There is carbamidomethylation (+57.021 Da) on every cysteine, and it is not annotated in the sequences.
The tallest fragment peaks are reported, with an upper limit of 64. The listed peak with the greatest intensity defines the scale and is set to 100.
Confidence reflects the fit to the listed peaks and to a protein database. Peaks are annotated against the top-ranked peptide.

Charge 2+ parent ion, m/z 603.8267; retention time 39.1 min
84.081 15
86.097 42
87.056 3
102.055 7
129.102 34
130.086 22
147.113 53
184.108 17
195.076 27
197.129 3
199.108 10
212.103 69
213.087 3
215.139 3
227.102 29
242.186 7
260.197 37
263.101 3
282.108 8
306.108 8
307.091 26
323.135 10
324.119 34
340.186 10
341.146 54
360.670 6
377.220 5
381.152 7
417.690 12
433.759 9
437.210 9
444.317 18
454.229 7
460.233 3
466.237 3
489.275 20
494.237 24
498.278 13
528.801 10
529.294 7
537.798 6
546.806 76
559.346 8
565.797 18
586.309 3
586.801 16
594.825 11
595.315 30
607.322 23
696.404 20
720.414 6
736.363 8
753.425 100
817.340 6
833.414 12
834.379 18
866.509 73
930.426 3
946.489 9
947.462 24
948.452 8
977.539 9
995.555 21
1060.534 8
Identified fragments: 147.11 is y1, 260.20 is y2, 444.32 is y4, 559.35 is y5, 696.40 is y6, 753.43 is y7, 377.22 is y7++, 866.51 is y8, 433.76 is y8++, 995.56 is y9, 498.28 is y9++, 546.81 is y10++, 212.10 is b2, 341.15 is b3, 454.23 is b4, 834.38 is b8, 417.69 is b8++, 947.46 is b9, 1060.53 is b10, 129.10 is y1-H2O, 130.09 is y1-NH3, 242.19 is y2-H2O, 977.54 is y9-H2O, 489.28 is y9-H2O++, 537.80 is y10-H2O++, 195.08 is b2-NH3, 323.14 is b3-H2O, 324.12 is b3-NH3, 817.34 is b8-NH3, 930.43 is b9-NH3, 87.06 is a1, 184.11 is a2, 594.83 is p-H2O++, 595.32 is p-NH3++, 199.11 is internal-PE-CO, 227.10 is internal-PE, 340.19 is internal-PEI, 381.15 is internal-GHDA, 84.08 is imm. K-NH3, 86.10 is imm. L/I, 102.06 is imm. E
Interpretation: NPEIGHDAILK - high, 99%
Elemental formula: C53H87N15O17; Calculated mass: 1205.6404 Da; Precursor mass error: -1.3 ppm; Matched intensity: 82%; Bond coverage: 10 of 10; Precursor neutral mass: 1205.639 Da

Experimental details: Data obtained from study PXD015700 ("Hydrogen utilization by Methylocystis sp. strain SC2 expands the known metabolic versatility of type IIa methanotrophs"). The sample is from Methylocystis hydrogenophila. Experimental condition: strain: SC2; material: cells. The digestion used trypsin. Instrument | Q Exactive.